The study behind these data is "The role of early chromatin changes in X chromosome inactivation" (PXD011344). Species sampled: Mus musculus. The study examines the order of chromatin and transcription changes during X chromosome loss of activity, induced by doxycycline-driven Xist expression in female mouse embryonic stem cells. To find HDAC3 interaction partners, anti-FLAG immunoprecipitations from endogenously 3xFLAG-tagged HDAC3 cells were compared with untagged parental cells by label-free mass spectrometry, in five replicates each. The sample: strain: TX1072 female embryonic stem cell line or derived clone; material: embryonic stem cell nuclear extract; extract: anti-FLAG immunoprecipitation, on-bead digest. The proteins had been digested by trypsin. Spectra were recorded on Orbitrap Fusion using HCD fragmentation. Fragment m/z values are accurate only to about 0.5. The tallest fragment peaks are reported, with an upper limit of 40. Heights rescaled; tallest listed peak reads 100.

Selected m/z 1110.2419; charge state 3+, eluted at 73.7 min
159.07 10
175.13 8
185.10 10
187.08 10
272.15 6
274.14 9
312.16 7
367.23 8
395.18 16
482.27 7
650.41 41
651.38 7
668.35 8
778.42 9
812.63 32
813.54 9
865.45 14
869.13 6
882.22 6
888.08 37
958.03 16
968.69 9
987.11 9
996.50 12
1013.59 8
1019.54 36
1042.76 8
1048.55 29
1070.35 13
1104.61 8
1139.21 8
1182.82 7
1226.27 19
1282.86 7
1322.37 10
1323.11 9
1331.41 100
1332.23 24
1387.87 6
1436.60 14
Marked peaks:
| m/z | ion |
|---|---|
| 159.07 | a2 |
| 175.13 | y1 |
| 187.08 | b2 |
| 274.14 | b3 |
| 312.16 | y2 |
| 650.41 | y5 |
| 651.38 | y5+i |
| 668.35 | b7 |
| 778.42 | y6 |
| 812.63 | y14²⁺ |
| 865.45 | y7 |
| 869.13 | y15²⁺ |
| 888.08 | y24³⁺ or b18-H2O²⁺ |
| 958.03 | y26³⁺ |
| 968.69 | y17²⁺ |
| 987.11 | y27³⁺ |
| 996.50 | y8 |
| 1019.54 | y28³⁺ |
| 1048.55 | y29³⁺ |
| 1104.61 | p-H2O³⁺ |
| 1139.21 | y20²⁺ |
| 1182.82 | y21²⁺ |
| 1226.27 | y22²⁺ |
| 1282.86 | y23²⁺ |
| 1322.37 | y24-H2O²⁺ |
| 1331.41 | y24²⁺ |
| 1387.87 | y25²⁺ |
| 1436.60 | y26²⁺ |
Peptide candidates:
  SVSPSPLPLSSNNIAQISNGQQLMSQPQLHR: almost certain, 99%
PTMs: none
Elemental formula: C141H234N44O47S
Calculated monoisotopic mass: 3327.6994 Da
Matched intensity: 80%
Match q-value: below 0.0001
Precursor neutral mass: 3327.704 Da
Order taken from the database: S1-V2, N12-I14, A15-Q16, S18-L23, P27-L29